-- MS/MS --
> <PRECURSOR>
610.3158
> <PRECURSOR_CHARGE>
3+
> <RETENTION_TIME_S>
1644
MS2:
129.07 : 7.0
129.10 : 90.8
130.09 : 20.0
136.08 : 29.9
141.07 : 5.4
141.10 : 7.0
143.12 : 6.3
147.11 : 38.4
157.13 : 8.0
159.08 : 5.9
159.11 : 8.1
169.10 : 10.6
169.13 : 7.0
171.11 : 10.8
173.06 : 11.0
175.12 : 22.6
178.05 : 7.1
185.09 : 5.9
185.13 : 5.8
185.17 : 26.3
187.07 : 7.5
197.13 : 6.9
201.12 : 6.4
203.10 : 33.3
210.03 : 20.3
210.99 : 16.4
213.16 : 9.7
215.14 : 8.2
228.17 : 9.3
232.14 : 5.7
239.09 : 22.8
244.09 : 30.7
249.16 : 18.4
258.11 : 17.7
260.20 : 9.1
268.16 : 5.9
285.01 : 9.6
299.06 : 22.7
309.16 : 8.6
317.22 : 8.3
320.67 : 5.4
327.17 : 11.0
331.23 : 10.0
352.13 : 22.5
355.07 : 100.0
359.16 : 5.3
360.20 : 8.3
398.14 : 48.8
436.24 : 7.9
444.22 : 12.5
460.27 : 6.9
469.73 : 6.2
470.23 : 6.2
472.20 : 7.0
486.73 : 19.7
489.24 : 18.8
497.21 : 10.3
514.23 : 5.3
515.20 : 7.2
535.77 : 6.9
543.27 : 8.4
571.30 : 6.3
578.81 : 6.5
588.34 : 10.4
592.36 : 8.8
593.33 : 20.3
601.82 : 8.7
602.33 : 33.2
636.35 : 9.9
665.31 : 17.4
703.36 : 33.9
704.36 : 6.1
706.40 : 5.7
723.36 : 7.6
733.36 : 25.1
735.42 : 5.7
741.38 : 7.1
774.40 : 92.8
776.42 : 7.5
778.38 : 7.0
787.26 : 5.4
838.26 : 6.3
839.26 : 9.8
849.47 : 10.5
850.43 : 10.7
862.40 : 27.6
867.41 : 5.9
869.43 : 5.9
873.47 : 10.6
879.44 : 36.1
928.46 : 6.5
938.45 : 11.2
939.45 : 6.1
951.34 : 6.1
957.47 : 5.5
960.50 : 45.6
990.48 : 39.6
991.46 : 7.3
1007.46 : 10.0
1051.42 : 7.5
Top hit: VKEGEPTQSVADQEAIK
Confidence: high, 99%
Modified residues: none; Formula: C77H129N21O30; Matched intensity: 29%; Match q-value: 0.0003; Residues the ladder does not order: V1-K2, E3-P6
Peak assignments:
  129.10 y1-H2O
  130.09 y1-NH3
  147.11 y1
  228.17 b2
  260.20 y2
  309.16 PTQ-H2O internal
  320.67 b6++
  327.17 PTQ internal
  331.23 y3
  460.27 y4
  469.73 b9-H2O++
  470.23 b9-H2O++ iso1
  571.30 y5-NH3
  588.34 y5
  703.36 y6
  723.36 b7-H2O
  741.38 b7
  774.40 y7
  873.47 y8
  938.45 b9-H2O
  939.45 b9-NH3
  960.50 y9

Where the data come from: Conditions of this sample: organism: human gut metagenome; material: feces; clinical group: healthy; extract: protein fraction from sequential DNA/RNA/protein extraction, in-gel tryptic digest. Enzyme: trypsin. Note that the instrument was Q Exactive HF.